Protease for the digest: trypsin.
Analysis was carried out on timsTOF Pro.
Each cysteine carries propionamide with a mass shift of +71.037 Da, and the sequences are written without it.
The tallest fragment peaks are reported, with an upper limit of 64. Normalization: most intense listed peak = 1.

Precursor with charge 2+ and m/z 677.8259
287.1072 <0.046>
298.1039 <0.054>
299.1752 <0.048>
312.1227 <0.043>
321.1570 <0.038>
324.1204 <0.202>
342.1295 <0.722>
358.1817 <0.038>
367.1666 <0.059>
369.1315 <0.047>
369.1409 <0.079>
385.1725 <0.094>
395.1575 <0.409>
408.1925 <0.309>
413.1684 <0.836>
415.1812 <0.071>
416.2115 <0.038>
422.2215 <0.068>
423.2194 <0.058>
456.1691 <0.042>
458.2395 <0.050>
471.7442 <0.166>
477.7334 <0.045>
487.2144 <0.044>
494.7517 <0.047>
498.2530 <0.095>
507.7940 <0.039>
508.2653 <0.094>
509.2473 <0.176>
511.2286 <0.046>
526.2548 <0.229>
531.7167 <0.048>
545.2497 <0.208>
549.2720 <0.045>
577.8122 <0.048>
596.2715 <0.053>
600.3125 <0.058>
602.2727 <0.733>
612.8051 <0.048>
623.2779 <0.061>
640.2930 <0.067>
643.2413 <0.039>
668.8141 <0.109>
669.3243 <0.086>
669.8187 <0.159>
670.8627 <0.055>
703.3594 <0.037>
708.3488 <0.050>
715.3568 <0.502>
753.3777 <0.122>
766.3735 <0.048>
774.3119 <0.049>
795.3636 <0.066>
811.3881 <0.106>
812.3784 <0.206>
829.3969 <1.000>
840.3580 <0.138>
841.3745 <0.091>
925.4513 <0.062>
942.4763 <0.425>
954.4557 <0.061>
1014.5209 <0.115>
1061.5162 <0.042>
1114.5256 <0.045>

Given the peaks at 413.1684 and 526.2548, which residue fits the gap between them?
A difference of 113.0864 is observed; it matches leucine or isoleucine (L/I), residue mass 113.0841.

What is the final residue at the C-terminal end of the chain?
K = lysine.

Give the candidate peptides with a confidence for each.
- [-17.0265]-QETAINIGHSCK - very high, 99%

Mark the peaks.
321.1570 [y2], 324.1204 [b3-H2O], 342.1295 [b3], 358.1817 [y6(2+)], 385.1725 [a4], 395.1575 [b4-H2O], 408.1925 [y3], 413.1684 [b4], 456.1691 [GHSC internal], 471.7442 [y8(2+)], 498.2530 [y9-H2O(2+)], 526.2548 [b5], 545.2497 [y4], 549.2720 [y10-NH3(2+)], 602.2727 [y5], 640.2930 [b6], 668.8141 [precursor-H2O(2+)], 715.3568 [y6], 753.3777 [b7], 811.3881 [y7-H2O], 812.3784 [y7-NH3], 829.3969 [y7], 925.4513 [y8-NH3], 942.4763 [y8]

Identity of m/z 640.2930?
It is b6 at m/z 640.2930: the first 6 residues (QETAIN), charge 1+.

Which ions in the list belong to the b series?
b3, b4, b5, b6 and b7.